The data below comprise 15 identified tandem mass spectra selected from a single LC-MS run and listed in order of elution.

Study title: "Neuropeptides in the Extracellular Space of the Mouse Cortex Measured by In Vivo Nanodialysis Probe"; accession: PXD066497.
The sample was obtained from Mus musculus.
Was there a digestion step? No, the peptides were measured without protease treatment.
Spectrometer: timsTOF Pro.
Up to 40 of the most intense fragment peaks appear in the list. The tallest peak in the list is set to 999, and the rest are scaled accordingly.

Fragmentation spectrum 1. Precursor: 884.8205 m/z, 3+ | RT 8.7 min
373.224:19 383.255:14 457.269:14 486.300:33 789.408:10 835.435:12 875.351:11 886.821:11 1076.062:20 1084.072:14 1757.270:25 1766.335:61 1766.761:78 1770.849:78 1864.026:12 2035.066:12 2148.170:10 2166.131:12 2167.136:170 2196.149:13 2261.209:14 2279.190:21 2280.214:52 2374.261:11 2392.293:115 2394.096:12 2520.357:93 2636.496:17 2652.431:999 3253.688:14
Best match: MKILPNYHHLKKTMKGSSTPVKN, 90%
Precursor error: -0.3 ppm | Share of listed intensity explained: 79% | Measured neutral mass: 2651.440 Da
Peak annotations:
2652.431  prec
2167.136  y19
2392.293  b21
2520.357  b22
2280.214  y20
486.300  b4
373.224  b3
1084.072  y19^2+
457.269  y4
2196.149  b19
1864.026  b15
2374.261  b21-H2O
789.408  y8

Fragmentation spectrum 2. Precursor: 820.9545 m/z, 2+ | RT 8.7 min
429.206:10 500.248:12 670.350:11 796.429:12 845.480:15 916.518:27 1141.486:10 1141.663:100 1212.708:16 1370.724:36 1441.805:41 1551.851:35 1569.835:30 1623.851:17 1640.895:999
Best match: AQASAAPKAGTATGRIVA, 90%
Precursor error: -3.7 ppm | Share of listed intensity explained: 93% | Measured neutral mass: 1639.894 Da
Peak annotations:
1640.895  prec
1141.663  y12
1441.805  y16
1551.851  b17
916.518  y10
1212.708  y13
845.480  y9
500.248  b6
796.429  b9
670.350  b15^2+
429.206  b5

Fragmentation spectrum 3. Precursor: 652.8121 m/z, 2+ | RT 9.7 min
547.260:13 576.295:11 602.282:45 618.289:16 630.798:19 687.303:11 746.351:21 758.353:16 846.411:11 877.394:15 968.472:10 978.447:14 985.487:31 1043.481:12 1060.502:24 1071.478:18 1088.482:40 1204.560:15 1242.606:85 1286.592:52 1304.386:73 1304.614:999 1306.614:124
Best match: [+42.0106]-AGRTMQAARCPT, 90%
Precursor error: -2.2 ppm | Share of listed intensity explained: 69% | Measured neutral mass: 1303.610 Da
Peak annotations:
1304.614  prec
985.487  b9
746.351  y7
1071.478  b10-NH3
618.289  y6
758.353  b7
877.394  y8
978.447  y9
547.260  y5
968.472  b9-NH3

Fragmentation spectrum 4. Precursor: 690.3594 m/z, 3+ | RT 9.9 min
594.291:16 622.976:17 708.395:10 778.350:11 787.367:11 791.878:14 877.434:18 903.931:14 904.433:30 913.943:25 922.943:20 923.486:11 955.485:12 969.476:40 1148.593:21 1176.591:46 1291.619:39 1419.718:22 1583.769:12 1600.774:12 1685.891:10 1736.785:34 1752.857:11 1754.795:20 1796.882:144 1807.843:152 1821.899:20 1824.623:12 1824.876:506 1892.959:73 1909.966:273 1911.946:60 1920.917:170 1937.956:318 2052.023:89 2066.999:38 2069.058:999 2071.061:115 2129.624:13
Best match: SHQKRAPSFHDKYGNAIL, 90%
Precursor error: -1.9 ppm | Share of listed intensity explained: 82% | Measured neutral mass: 2068.056 Da
Peak annotations:
2069.058  prec
1824.876  b16
1937.956  b17
1909.966  a17
1920.917  b17-NH3
1807.843  b16-NH3
1796.882  a16
1176.591  b10
969.476  b17^2+
1291.619  b11
1736.785  b15-NH3
904.433  b16-NH3^2+
1419.718  b12
1148.593  a10
877.434  b15^2+
791.878  b13^2+
903.931  b16-H2O^2+
708.395  b6

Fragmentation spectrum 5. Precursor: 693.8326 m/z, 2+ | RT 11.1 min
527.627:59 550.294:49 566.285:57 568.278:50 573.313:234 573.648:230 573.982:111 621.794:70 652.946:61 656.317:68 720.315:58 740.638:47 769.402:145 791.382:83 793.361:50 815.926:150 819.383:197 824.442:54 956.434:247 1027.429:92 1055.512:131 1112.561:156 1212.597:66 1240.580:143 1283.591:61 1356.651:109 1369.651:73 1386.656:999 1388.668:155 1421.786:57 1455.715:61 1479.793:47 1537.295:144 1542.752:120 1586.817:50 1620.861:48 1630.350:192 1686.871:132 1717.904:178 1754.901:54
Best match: MRECISVHVGQAG, 99%
Precursor error: -2.7 ppm | Share of listed intensity explained: 39% | Measured neutral mass: 1385.651 Da
Peak annotations:
1386.656  prec
956.434  b8
819.383  b7
1240.580  b11
1055.512  b9
656.317  b12^2+
1212.597  a11
720.315  b6
568.278  y6

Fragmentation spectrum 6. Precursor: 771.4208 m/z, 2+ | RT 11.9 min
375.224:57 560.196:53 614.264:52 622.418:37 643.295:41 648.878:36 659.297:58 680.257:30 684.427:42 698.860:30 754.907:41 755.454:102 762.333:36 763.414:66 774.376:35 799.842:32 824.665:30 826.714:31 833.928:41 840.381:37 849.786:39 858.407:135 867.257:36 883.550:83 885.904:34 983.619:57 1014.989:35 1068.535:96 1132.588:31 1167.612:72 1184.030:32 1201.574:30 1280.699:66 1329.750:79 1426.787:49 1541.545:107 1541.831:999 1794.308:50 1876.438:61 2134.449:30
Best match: DMANQVKAPLVLKD, 99%
Precursor error: -0.8 ppm | Share of listed intensity explained: 58% | Measured neutral mass: 1540.827 Da
Peak annotations:
1541.831  prec
858.407  b8
755.454  y7
1068.535  b10
883.550  y8
1167.612  b11
1280.699  b12
375.224  y3
1426.787  y13
684.427  y6
840.381  b8-H2O

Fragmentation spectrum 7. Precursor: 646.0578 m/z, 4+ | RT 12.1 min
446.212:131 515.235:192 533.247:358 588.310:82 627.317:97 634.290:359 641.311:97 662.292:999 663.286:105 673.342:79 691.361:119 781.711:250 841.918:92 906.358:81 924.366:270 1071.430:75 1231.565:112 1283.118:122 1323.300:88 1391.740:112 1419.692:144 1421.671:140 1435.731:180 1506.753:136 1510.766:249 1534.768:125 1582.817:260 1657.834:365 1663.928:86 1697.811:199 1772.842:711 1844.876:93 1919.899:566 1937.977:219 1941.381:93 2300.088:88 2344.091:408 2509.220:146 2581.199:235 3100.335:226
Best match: RMTGSEFDFEEMKRKKNDIYG, 90%
Precursor error: -3.1 ppm | Share of listed intensity explained: 58% | Measured neutral mass: 2580.202 Da
Peak annotations:
662.292  b6
1772.842  y14
1919.899  y15
1657.834  y13
634.290  a6
533.247  b5
924.366  b8
781.711  b19^3+
1510.766  y12
2581.199  prec
515.235  b5-H2O
446.212  b4
691.361  y11^2+
906.358  b8-H2O
1071.430  b9

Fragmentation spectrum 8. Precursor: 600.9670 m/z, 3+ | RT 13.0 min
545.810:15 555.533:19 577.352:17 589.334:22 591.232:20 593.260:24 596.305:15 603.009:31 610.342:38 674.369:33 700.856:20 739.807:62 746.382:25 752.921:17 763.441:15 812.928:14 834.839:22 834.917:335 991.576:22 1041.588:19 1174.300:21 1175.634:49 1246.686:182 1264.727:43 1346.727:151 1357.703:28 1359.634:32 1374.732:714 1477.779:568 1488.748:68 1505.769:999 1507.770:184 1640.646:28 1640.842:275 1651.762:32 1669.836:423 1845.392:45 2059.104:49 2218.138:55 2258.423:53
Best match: WRIAPRPPNSAQMYN, 90%
Precursor error: -5.4 ppm | Share of listed intensity explained: 65% | Measured neutral mass: 1799.879 Da
Peak annotations:
1505.769  b13
1374.732  b12
1477.779  a13
834.917  b14^2+
1246.686  b11
1346.727  a12
1488.748  b13-NH3
1175.634  b10
1357.703  b12-NH3
763.441  b6-NH3

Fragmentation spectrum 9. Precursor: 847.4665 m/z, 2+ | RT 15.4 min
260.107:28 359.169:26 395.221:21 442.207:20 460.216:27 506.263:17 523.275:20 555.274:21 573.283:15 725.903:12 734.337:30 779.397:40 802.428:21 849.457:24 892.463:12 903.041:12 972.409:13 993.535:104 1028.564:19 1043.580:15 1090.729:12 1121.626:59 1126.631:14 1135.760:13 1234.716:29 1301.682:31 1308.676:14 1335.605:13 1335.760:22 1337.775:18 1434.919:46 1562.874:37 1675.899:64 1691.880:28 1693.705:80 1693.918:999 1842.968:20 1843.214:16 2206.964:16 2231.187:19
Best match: MQVTLKTLQQQTFK, 99%
Precursor error: -2.8 ppm | Share of listed intensity explained: 73% | Measured neutral mass: 1692.918 Da
Peak annotations:
1693.918  prec
993.535  y8
1121.626  y9
779.397  y6
1562.874  y13
1234.716  y10
260.107  b2
460.216  b4
359.169  b3
1335.760  y11
802.428  b7
395.221  y3
442.207  b4-H2O
523.275  y4
506.263  y4-NH3
1043.580  b9
892.463  y7

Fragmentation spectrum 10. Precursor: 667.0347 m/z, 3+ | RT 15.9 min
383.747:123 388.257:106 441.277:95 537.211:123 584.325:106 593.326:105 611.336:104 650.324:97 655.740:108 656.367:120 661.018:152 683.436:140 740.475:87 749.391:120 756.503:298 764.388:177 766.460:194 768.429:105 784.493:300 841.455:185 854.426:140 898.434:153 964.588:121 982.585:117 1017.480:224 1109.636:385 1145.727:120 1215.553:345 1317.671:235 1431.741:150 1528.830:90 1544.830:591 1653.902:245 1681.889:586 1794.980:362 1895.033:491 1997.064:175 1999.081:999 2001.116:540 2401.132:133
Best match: RTLKLATPTYGDLNHLVS, 90%
Precursor error: -3.8 ppm | Share of listed intensity explained: 52% | Measured neutral mass: 1998.082 Da
Peak annotations:
1999.081  prec
1544.830  b14
1681.889  b15
1794.980  b16
784.493  b7
756.503  a7
1017.480  y9
841.455  b15^2+
764.388  b14-NH3^2+
661.018  prec-H2O^3+
854.426  y8
683.436  b6
383.747  b7-H2O^2+
964.588  b9-H2O
982.585  b9
593.326  b11-NH3^2+
441.277  b8^2+

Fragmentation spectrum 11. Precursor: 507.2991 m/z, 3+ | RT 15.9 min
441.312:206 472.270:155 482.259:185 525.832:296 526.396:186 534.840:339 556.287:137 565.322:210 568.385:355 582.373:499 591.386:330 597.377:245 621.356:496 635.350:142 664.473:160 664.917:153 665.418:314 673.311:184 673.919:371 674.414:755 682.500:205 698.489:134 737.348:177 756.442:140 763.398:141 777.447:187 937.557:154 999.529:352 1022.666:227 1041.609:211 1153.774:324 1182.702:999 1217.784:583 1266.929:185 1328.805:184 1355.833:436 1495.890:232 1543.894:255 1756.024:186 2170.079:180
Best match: [+42.0106]-MEEKLKKAKIIF, 90%
Precursor error: -5.8 ppm | Share of listed intensity explained: 25% | Measured neutral mass: 1518.875 Da
Peak annotations:
1217.784  y10
621.356  b10^2+
673.919  y11^2+
591.386  y5
665.418  y11-NH3^2+
441.312  int(LKKA)
673.311  b5
1328.805  y11-H2O
664.917  y11-H2O^2+

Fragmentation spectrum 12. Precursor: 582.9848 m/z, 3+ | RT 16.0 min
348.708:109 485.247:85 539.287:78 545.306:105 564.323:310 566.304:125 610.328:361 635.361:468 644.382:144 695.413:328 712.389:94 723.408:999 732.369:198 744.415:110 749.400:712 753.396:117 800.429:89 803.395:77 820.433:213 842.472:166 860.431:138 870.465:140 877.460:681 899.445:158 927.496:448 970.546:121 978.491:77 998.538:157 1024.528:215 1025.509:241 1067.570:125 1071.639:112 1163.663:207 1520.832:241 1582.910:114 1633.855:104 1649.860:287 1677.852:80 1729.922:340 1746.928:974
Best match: PEVRGALFGANANRKF, 99%
Precursor error: +0.0 ppm | Share of listed intensity explained: 72% | Measured neutral mass: 1745.933 Da
Peak annotations:
723.408  b7
1746.928  prec
749.400  y6
877.460  y8
635.361  y5
927.496  b9
610.328  b6
695.413  a7
564.323  y4
1649.860  y15
1520.832  y14
1024.528  y9
820.433  y7
732.369  y6-NH3
998.538  b10
870.465  b8
860.431  y8-NH3
970.546  a10
539.287  b5

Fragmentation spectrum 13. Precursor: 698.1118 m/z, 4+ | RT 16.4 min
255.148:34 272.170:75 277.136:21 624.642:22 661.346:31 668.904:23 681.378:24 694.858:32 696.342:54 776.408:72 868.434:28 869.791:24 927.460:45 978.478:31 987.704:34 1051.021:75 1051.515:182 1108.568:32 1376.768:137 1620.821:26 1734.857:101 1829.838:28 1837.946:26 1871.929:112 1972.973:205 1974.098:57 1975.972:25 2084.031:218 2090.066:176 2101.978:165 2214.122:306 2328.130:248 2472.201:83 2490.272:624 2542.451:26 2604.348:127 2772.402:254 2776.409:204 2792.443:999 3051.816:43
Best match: WIYLIQTHNEDVLEYKRRNGLE, 90%
Precursor error: -4.1 ppm | Share of listed intensity explained: 43% | Measured neutral mass: 2788.418 Da
Peak annotations:
2490.272  y20
2214.122  y18
2084.031  y17-NH3
1972.973  y16
1051.515  y17^2+ M+1
1376.768  y11
1871.929  y15
1734.857  y14
1051.021  y17^2+
776.408  y19^3+
927.460  y15-H2O^2+
978.478  y16-NH3^2+
1620.821  y13
624.642  y15^3+

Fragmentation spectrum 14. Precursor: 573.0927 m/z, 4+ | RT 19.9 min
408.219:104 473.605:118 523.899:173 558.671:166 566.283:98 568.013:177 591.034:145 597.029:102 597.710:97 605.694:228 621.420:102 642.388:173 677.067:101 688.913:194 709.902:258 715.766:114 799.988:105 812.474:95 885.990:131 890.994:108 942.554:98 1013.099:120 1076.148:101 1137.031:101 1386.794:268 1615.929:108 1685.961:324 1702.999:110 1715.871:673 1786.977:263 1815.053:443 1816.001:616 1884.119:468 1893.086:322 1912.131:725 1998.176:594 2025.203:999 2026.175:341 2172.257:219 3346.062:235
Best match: MLRQILGQAKKHPSLIPLFV, 90%
Precursor error: -6.0 ppm | Share of listed intensity explained: 39% | Measured neutral mass: 2288.342 Da
Peak annotations:
2025.203  b18
1912.131  b17
1884.119  a17
1815.053  b16
1386.794  b12-H2O
605.694  b16^3+
2172.257  b19
568.013  b15^3+
642.388  b5
1013.099  b18^2+
812.474  b7

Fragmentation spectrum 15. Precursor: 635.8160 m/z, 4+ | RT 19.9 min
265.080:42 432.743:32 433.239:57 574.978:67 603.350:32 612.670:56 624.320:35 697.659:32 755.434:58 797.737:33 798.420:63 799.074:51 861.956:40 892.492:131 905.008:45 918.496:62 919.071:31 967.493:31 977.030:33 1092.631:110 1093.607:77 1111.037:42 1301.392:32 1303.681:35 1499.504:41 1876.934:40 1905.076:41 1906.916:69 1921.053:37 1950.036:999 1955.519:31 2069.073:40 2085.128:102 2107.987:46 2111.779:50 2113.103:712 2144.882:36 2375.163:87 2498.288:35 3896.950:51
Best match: GLLSDRLHISPDRVYINYYDM, 90%
Precursor error: -7.1 ppm | Share of listed intensity explained: 63% | Measured neutral mass: 2539.235 Da
Peak annotations:
1950.036  b17
2113.103  b18
892.492  b8
1092.631  b10
574.978  b15^3+
918.496  b16^2+
755.434  b7
612.670  b16^3+
265.080  y2
861.956  b15^2+
797.737  b20^3+